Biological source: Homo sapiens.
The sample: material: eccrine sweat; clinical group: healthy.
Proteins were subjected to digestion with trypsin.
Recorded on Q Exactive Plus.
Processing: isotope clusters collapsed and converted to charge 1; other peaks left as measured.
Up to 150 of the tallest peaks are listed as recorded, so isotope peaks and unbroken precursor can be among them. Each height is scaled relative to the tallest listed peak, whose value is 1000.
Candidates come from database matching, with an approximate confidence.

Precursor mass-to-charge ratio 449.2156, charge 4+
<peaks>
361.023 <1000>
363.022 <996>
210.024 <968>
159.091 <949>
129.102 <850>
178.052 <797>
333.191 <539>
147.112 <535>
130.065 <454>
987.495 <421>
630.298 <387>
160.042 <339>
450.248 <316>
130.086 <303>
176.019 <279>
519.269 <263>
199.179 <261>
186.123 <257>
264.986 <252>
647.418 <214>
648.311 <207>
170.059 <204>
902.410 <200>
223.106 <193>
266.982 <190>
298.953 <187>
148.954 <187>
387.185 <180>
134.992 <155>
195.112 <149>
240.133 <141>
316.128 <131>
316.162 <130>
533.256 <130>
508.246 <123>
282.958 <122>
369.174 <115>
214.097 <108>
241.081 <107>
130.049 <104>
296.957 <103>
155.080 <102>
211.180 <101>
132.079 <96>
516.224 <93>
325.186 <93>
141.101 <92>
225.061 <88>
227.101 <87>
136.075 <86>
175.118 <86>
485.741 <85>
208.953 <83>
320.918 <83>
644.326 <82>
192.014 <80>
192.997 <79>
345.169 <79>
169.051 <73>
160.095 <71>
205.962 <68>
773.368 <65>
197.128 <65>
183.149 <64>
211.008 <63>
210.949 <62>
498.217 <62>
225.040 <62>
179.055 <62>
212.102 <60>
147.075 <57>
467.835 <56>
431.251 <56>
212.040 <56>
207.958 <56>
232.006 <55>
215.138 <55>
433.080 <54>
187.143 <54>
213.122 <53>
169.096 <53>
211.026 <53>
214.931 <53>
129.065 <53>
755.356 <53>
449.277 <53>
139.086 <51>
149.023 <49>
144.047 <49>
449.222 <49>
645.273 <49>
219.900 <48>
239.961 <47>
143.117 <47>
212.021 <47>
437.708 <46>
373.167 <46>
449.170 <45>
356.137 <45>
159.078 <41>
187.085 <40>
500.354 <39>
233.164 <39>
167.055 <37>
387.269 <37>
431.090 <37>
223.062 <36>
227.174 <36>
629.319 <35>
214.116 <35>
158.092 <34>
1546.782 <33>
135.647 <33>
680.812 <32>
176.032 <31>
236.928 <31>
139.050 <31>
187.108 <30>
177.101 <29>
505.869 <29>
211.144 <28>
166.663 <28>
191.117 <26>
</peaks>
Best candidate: KEEEKEELMEWWK [99%]
PTMs: none | Monoisotopic mass: 1792.8342 Da | Error: -0.5 ppm | Matched intensity: 30% | Backbone bonds with an ion: 10 of 12 | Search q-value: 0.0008 | Source protein: Carboxypeptidase E (CPE, P16870) | Location: 456-468 | Taxon: Homo sapiens | Neutral mass: 1792.833 Da | Order taken from the database: K1-E3
Matched peaks:
- 129.102: y1-H2O
- 130.086: y1-NH3
- 147.112: y1
- 159.091: Imm-W
- 160.095: Imm-W 13C
- 240.133: b2-H2O
- 316.162: y2-NH3
- 333.191: y2
- 369.174: b3-H2O
- 387.185: b3
- 437.708: y6-H2O^2
- 498.217: b4-H2O
- 508.246: b8^2
- 516.224: b4
- 519.269: y3
- 630.298: y4-H2O
- 644.326: b5
- 648.311: y4
- 755.356: b6-H2O
- 773.368: b6
- 902.410: b7